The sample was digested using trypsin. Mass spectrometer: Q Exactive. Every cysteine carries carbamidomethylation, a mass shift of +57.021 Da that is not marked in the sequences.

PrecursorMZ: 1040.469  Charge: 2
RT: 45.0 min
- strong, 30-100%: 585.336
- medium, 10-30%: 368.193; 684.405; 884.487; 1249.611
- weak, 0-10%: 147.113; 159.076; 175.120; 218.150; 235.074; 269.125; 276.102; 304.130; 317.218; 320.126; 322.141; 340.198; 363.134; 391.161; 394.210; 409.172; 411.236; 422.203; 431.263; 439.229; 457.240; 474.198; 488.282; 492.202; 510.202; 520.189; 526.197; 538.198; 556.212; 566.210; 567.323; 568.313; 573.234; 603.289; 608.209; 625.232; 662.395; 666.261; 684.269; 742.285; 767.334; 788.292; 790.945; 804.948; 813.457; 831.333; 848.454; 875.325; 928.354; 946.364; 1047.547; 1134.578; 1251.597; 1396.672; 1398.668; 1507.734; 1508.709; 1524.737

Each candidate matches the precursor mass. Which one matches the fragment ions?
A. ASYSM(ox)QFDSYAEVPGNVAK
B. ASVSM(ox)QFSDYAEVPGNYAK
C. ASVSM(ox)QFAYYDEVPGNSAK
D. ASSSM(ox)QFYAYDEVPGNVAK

ASYSM(ox)QFDSYAEVPGNVAK, candidate A. Number of matched b and y ions: 21 for A, 4 for B, 4 for C and 9 for D.

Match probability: 0.99
Assigned peaks: y6 585.336, y7 684.405, y9 884.487, y12 1249.611, int(VPGN) 368.193, y13 1396.672, int(PGNVA) 439.229, y11 1134.578, int(PGN) 269.125, y8 813.457, y10 1047.547, y2 218.150, y6-NH3 568.313, int(SM(ox)Q) 363.134, b4-H2O 391.161, b5-H2O 538.198, y14 1524.737, int(M(ox)Q) 276.102, y5 488.282, int(SM(ox)) 235.074, y3 317.218, b6 684.269, b3-H2O 304.130, b8 946.364, y1 147.113, b7 831.333, y4 431.263, b4 409.172, int(YSM(ox)Q) 526.197, b6-H2O 666.261, int(SM(ox)QF) 510.202, b7-CH4SO 767.334, b5 556.212, b3 322.141, b8-H2O 928.354, b2 159.076